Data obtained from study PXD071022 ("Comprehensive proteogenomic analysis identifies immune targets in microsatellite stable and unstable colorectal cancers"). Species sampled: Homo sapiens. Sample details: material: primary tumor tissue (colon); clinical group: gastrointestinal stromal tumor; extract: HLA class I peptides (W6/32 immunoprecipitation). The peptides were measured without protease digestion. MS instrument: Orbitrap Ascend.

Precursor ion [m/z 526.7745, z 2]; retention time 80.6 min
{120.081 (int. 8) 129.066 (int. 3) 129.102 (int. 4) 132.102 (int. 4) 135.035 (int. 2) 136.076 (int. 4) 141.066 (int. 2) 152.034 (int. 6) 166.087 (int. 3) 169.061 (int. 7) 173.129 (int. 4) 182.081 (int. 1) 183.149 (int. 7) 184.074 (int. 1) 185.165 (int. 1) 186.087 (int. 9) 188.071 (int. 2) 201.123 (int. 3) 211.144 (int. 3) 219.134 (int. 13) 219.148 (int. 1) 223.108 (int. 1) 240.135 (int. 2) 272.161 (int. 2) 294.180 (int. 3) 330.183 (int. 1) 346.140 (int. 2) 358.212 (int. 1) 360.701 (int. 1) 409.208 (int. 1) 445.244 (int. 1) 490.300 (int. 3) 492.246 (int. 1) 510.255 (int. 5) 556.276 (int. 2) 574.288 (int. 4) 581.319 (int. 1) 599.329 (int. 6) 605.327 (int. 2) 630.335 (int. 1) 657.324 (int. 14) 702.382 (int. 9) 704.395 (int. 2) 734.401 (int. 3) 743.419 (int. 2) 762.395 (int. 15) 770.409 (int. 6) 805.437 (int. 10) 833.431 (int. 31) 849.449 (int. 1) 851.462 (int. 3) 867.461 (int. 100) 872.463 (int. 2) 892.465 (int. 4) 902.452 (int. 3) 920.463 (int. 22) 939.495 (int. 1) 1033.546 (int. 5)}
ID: GQPLFSEKF
Certainty: 99%
Calculated monoisotopic mass: 1051.5338 Da
Error: +0.6 ppm
Share of listed intensity explained: 50%
Backbone bonds with an ion: 6 of 8
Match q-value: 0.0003
From protein: Heterogeneous nuclear ribonucleoprotein U-like protein 2 (HNRNPUL2, Q1KMD3)
Position in protein: 266-274
Order taken from the database: G1-Q2, S6-E7
Explained peaks:
120.081 Imm-F
166.087 y1
169.061 b2-NH3
183.149 int(PL-CO)
186.087 b2
211.144 int(PL)
294.180 y2
358.212 int(PLF)
445.244 int(PLFS)
492.246 y4-H2O
510.255 y4
574.288 int(PLFSE)
657.324 y5
702.382 int(PLFSEK)
770.409 y6
849.449 y7-H2O
867.461 y7